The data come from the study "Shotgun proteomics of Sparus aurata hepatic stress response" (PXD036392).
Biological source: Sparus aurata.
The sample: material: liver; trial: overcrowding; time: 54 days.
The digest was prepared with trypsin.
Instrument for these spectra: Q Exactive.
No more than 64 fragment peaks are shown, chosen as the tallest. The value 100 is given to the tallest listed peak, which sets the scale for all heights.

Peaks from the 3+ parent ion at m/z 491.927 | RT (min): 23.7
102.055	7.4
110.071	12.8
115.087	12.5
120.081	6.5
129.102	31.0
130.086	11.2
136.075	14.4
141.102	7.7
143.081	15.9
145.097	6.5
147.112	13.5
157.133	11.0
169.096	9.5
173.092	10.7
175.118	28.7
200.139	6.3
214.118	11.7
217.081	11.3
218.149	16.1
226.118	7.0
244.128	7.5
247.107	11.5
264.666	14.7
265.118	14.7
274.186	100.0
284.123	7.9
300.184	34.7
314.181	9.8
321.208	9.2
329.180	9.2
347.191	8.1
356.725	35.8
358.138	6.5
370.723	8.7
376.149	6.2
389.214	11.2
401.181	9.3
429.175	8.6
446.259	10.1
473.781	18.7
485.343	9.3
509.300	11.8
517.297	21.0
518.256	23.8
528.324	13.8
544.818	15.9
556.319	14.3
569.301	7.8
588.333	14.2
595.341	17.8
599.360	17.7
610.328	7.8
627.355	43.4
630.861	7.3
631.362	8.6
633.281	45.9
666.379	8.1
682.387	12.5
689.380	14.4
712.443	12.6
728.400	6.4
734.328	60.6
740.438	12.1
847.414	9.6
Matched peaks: 175.118 = y1+ | 274.186 = y2+ | 389.214 = y3+ | 518.256 = y4+ | 633.281 = y5+ | 734.328 = y6+ | 847.414 = y7+ | 556.319 = b5+ | 627.355 = b6+ | 314.181 = b6++ | 740.438 = b7+ | 370.723 = b7++ | 610.328 = b6-NH3+ | 528.324 = a5+ | 599.360 = a6+ | 712.443 = a7+ | 102.055 = immonium E
First choice: KRDGVALTDEDVR
Probability: 0.99
Mods: none; Molecular formula: C60H104N20O23; Bonds covered: 8 of 12; Protein match: Thymidine phosphorylase (TYMP, A0A671W9R7); Taxon: Sparus aurata